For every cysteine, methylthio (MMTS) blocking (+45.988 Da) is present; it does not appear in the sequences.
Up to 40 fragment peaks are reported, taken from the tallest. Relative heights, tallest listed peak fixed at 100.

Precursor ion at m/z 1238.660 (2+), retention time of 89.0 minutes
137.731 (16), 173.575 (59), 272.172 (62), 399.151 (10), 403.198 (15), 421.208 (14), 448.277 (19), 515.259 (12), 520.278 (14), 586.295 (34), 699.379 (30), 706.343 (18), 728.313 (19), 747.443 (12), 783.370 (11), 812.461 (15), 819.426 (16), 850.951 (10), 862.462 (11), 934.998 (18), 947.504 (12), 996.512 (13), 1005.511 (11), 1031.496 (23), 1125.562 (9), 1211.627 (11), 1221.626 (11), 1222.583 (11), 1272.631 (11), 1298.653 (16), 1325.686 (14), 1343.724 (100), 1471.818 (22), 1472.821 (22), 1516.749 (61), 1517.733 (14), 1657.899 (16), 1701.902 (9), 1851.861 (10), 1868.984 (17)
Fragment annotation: y4+ at 448.277, y9+ at 947.504, y12+ +PWL at 1343.724, y13+ +K at 1471.818, y14+ +W at 1657.899, b4+ at 421.208, b5+ +V at 520.278, b7+ +AD at 706.343, b8+ +L at 819.426, b9+ +W at 1005.511, y16-NH3+ at 1868.984, y16-NH3++ at 934.998, b4-H2O+ at 403.198, y13+ M+1 at 1472.821
Top hit: VYSAVADLWKPWLGEEAISTLK (90%)
PTMs: none; Calculated mass: 2475.3050 Da; Explained intensity: 38%; Source protein: Cyclic GMP-AMP phosphodiesterase SMPDL3A (Smpdl3a, P70158); Taxon: Mus musculus; Neutral mass: 2475.305 Da; Order taken from the database: V1-A4, A6-D7, P11-L13, G14-I18, S19-K22

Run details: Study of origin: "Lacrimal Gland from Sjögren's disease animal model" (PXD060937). The sample analysed here came from Mus musculus. The study compares the lacrimal gland proteome of a mouse model of Sjögren's disease and aqueous-deficient dry eye with wild-type control mice. Lacrimal glands from 38-week-old male NOD-derived NOR/LtJ mice and age- and sex-matched BALB/c controls were analysed by label-free quantitative proteomics. Sample details: material: lacrimal gland; strain: BALB/c; health: healthy control; time: 38 weeks of age; extract: urea lysate, S-Trap tryptic digest. The proteins were cleaved with trypsin. Fragmentation: HCD; instrument: Orbitrap Fusion ETD.